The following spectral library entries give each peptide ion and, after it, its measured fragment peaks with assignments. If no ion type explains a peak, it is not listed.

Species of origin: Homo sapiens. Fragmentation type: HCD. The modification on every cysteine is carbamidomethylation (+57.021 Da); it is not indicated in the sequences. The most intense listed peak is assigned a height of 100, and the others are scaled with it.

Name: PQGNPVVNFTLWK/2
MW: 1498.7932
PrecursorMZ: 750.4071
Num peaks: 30
120.08 14 immonium F
129.10 5 y1-18
130.09 3 y1-17
147.11 14 y1
159.09 18 immonium W
187.14 20 int. TL-28
198.12 10 a2
215.14 4 int. TL
226.12 76 b2
283.14 19 b3
300.17 5 int. LW
316.17 9 y2-17
333.19 32 y2
369.19 12 a4
380.16 17 b4-17
397.18 73 b4
446.28 11 y3
547.33 11 y4
576.28 9 b6-17
593.30 5 b6
675.35 5 b7-17
692.37 13 b7
694.39 10 y5
808.44 28 y6
907.50 22 y7
1006.58 4 y8
1103.63 100 y9
1150.59 5 b11-17
1167.61 10 b11
1274.69 45 y11
Certainty: near certain, 99%

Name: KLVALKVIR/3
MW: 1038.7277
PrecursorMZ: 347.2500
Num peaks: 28
143.12 3 int. VA-28
158.09 3 y1-17
171.11 5 int. VA
175.12 30 y1
185.16 37 int. LV-28
213.16 18 int. LV
225.16 11 b2-17
242.19 4 b2
249.67 6 y4-17(2+)
258.18 6 y4(2+)
271.18 4 y2-17
284.20 14 int. LVA
288.20 45 y2
314.73 5 y5(2+)
324.23 13 b3-17
341.57 30 p-17(3+)
350.25 23 y6(2+)
387.27 100 y3
395.26 28 b4-17
399.78 30 y7(2+)
412.29 15 b4
456.32 33 y8(2+)
508.35 4 b5-17
515.36 51 y4
525.37 5 b5
628.45 15 y5
699.49 44 y6
798.55 5 y7
Certainty: near certain, 99%